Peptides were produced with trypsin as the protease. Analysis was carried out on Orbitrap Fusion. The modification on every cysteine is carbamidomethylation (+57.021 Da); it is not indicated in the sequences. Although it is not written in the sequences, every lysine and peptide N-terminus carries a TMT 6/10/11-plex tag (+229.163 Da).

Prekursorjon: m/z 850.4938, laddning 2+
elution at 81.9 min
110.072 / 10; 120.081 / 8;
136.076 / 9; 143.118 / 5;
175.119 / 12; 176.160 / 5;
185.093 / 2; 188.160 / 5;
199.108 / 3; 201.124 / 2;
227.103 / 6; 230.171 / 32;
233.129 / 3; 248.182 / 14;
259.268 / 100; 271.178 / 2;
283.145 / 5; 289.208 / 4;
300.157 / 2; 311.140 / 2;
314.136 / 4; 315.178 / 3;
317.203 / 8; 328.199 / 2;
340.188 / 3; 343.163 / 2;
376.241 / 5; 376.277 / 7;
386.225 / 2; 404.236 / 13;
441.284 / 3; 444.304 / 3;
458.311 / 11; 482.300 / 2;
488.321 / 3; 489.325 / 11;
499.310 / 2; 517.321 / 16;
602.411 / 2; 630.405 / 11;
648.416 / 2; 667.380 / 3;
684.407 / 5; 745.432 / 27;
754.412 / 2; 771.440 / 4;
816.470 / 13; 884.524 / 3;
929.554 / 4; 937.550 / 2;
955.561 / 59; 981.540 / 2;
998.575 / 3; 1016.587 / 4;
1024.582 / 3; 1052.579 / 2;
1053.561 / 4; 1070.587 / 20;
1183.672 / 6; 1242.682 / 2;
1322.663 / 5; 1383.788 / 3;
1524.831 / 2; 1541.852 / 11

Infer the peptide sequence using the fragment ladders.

Precursor (2+) at m/z 850.4938: neutral mass 1698.973 Da.

Take water plus a proton (19.018) as the start and read the y series from the C-terminus:
y1 175.119: +156.101 = R
y? 458.311: +283.192 = a gap of unknown composition
y? 684.407: +226.096 = perhaps E + P (order unknown)
y? 771.440: +87.033 = S
y? 884.524: +113.084 = L/I
y? 955.561: +71.037 = A
y? 1070.587: +115.026 = perhaps D
y? 1183.672: +113.085 = L/I
y? 1383.788: +200.116 = perhaps L/I + S, or T + V (order unknown)
Taking the last y ion from MH+ leaves 316.19 = S with the terminal +229.16

Starting from a proton (1.007), the b series reads from the N-terminus:
b1 317.203: +316.196 = S with the terminal +229.16
b2 404.236: +87.033 = S
b3 517.321: +113.085 = L/I
b4 630.405: +113.084 = L/I
b5 745.432: +115.027 = perhaps D
b6 816.470: +71.038 = A
b7 929.554: +113.084 = L/I
b8 1016.587: +87.033 = S
b10 1242.682: +226.095 = perhaps E + P (order unknown)

Combined: SSLL[115.027]ALS[226.095][283.192]R. These steps give only the mass of each gap. Mass does not tell L from I, so L stands for either.

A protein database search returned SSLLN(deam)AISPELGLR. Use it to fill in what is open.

The gap of 115.027 is N(deam), calculated 115.027.
The gap of 226.095 is PE, calculated 226.095.
The gap of 283.192 is LGL, calculated 283.190.
The peptide's calculated mass is 1698.972 Da.

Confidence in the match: firm, 99%
Matched peaks: y1 (175.119), internal-SP (185.093), internal-PE-CO (199.108), internal-SL (201.124), internal-PE (227.103), cleaved tag (230.171), y2-NH3 (271.178), a1 (289.208), internal-LN(deam)A (300.157), internal-SPE (314.136), b1 (317.203), y3-NH3 (328.199), internal-PEL (340.188), a2 (376.241), y7^2+ (386.225), b2 (404.236), y4-NH3 (441.284), y4 (458.311), a3 (489.325), b3-H2O (499.310), b3 (517.321), a4 (602.411), b4 (630.405), y6-NH3 (667.380), y6 (684.407), b5 (745.432), y7-NH3 (754.412), y7 (771.440), b6 (816.470), y8 (884.524), b7 (929.554), y9-H2O (937.550), y9 (955.561), b8-H2O (998.575), b8 (1016.587), y10-H2O (1052.579), y10-NH3 (1053.561), y10 (1070.587), y11 (1183.672), b10 (1242.682), y13 (1383.788)